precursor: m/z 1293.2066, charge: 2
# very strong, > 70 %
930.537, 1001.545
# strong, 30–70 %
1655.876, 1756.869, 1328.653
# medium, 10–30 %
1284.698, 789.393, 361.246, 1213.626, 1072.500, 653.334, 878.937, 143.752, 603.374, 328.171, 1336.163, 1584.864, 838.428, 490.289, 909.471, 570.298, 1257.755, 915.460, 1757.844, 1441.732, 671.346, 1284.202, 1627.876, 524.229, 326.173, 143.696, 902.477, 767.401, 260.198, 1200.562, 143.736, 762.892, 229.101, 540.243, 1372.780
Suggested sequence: AFIERGDLVPDDITIPMVLETLK
Confidence: almost certain
Not ruled out: none close
Precursor error: +6.3 ppm; Explained intensity: 68%; Bond coverage: 11 of 22; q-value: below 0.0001
Annotation: 229.101 [int(PM)]; 260.198 [y2+]; 328.171 [int(PMV)]; 361.246 [y3+]; 490.289 [y4+]; 570.298 [int(PMVLE)]; 603.374 [y5+]; 671.346 [int(PMVLET)]; 762.892 [b14-H2O++]; 789.393 [b7+]; 902.477 [b8+]; 930.537 [y8+]; 1001.545 [b9+]; 1213.626 [b11+]; 1257.755 [y11+]; 1284.202 [precursor-H2O++]; 1284.698 [precursor-NH3++]; 1328.653 [b12+]; 1372.780 [y12+]; 1441.732 [b13+]; 1584.864 [y14+]; 1627.876 [a15+]; 1655.876 [b15+]
Probable second peptide in the scan: AAPEVEQLALSVPDNGGVYLVPAFAGLGAPHWDQYAR, charge 3, m/z 1293.66; its peaks: 838.428 [b8+]; 909.471 [b9+]; 1072.500 [y8+]; 1200.562 [y10+]; 1756.869 [y16+]

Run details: Species in the dataset: Nitratidesulfovibrio vulgaris str. Hildenborough and Methanococcus maripaludis S2. Recorded for this sample: material: whole cells; medium: CCMA medium, anaerobic, 37 °C; time: stationary phase. Digest: trypsin. Instrument used: Orbitrap Exploris 480. Fragmentation used: HCD.